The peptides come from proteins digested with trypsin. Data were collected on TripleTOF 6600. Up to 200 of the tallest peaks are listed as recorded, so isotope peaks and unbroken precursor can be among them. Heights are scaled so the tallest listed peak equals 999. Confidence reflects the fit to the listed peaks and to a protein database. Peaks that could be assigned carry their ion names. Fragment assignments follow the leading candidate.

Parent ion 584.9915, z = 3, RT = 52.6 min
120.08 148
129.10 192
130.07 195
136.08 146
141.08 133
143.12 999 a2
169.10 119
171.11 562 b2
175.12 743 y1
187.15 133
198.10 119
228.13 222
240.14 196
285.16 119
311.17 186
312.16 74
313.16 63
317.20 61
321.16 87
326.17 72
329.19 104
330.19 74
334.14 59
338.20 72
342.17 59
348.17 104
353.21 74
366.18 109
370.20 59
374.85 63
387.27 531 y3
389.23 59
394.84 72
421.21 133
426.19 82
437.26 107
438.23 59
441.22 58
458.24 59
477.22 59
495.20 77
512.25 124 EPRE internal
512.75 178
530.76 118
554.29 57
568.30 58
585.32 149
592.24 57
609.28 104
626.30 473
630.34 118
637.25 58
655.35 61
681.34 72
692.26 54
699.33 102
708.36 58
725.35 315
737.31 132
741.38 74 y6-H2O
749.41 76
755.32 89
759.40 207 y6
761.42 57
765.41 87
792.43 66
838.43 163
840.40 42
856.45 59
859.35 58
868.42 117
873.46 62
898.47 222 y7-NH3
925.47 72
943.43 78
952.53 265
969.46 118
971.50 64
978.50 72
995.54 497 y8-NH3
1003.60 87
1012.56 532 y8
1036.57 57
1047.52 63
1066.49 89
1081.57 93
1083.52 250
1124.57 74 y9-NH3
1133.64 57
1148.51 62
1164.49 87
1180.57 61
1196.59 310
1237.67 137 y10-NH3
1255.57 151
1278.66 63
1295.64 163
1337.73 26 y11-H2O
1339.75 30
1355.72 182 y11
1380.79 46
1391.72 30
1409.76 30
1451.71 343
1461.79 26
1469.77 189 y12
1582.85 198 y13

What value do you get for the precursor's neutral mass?
The calculation (m/z − 1.00728) × 3 returns 1751.953 Da.

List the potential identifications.
AVLNTLEPREQDVIR
P(correct): 99%

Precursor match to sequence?
Compared with the calculated m/z (584.9916), the error amounts to -0.2 ppm.

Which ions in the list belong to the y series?
y1, y3, y6, y8, y11, y12 and y13.

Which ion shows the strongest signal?
The ion at m/z 143.12 is a2, corresponding to the first 2 residues (AV), charge 1+, minus CO.

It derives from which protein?
RNA polymerase sigma factor (Cgl1919, Q79VF3), residues 265 to 279.